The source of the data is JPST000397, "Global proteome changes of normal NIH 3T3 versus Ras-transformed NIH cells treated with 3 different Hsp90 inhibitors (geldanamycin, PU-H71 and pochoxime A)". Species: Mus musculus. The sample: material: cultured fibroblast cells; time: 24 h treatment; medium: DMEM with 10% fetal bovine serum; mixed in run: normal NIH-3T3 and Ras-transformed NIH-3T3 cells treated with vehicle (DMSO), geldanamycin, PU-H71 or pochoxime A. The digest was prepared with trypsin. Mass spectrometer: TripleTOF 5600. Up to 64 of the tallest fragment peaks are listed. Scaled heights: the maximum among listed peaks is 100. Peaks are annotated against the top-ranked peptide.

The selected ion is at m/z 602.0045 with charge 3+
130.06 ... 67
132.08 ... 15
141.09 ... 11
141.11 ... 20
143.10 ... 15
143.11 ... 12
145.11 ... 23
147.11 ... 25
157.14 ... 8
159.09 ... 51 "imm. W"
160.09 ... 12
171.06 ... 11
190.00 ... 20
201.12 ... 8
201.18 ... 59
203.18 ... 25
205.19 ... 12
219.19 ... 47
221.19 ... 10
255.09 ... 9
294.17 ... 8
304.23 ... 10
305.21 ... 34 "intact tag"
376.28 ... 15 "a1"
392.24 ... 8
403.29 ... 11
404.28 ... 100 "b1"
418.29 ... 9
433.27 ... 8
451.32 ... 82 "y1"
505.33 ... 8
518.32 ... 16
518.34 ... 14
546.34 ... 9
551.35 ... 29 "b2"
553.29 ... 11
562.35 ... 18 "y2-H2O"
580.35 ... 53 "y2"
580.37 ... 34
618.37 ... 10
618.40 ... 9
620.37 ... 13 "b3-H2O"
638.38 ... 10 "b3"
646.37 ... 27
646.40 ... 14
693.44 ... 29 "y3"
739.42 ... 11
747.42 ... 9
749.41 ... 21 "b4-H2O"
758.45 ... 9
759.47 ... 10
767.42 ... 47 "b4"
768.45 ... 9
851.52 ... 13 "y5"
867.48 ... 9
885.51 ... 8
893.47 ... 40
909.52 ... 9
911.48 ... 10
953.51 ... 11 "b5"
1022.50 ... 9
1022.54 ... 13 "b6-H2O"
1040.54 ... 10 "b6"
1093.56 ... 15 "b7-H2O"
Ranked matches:
* [iTRAQ8plex]-VFSEWSAIEK[iTRAQ8plex] [firm, 99%]
PTMs: an iTRAQ 8-plex tag on the N-terminus and an iTRAQ 8-plex tag on K10
Explained intensity: 43%
Bond coverage: 9 of 9
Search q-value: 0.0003
Precursor neutral mass: 1802.992 Da
Order not fixed by the main ion series: none